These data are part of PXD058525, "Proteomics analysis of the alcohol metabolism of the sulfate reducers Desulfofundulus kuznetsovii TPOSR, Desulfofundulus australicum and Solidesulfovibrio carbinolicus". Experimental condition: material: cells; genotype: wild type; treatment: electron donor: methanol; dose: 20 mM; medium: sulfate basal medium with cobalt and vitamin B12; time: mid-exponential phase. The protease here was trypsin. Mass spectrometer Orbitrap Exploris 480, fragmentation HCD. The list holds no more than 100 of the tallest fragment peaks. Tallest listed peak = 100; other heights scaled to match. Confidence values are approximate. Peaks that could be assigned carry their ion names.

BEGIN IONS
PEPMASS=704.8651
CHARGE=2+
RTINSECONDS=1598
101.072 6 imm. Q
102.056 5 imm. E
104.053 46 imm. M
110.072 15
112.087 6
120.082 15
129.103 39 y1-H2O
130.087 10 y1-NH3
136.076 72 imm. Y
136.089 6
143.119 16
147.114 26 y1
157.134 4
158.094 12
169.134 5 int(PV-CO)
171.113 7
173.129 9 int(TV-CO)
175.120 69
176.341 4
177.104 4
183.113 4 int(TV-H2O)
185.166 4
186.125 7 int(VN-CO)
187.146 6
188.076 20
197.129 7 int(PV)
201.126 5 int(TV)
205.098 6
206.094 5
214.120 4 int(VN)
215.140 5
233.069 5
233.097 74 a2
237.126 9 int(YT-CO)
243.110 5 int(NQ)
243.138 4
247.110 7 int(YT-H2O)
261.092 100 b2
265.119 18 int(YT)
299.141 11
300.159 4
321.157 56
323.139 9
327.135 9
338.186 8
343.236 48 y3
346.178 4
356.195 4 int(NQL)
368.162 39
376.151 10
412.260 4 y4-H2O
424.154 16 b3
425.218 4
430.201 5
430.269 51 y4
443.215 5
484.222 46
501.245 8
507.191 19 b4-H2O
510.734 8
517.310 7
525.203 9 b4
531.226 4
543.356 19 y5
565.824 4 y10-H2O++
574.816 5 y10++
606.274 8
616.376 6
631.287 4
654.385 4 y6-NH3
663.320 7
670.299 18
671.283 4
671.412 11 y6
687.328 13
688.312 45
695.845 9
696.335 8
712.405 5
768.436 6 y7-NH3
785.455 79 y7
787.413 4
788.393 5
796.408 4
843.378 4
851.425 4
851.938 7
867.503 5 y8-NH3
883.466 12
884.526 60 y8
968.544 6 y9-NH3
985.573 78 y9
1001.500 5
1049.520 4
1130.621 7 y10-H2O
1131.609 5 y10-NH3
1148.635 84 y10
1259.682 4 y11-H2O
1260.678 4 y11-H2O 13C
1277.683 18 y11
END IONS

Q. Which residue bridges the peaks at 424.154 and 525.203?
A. They sit 101.049 apart, and that matches threonine (T) (residue mass 101.048).

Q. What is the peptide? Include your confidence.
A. MEYTVNQLSPVK
Assignment confidence: 99%
Other possibilities: none in contention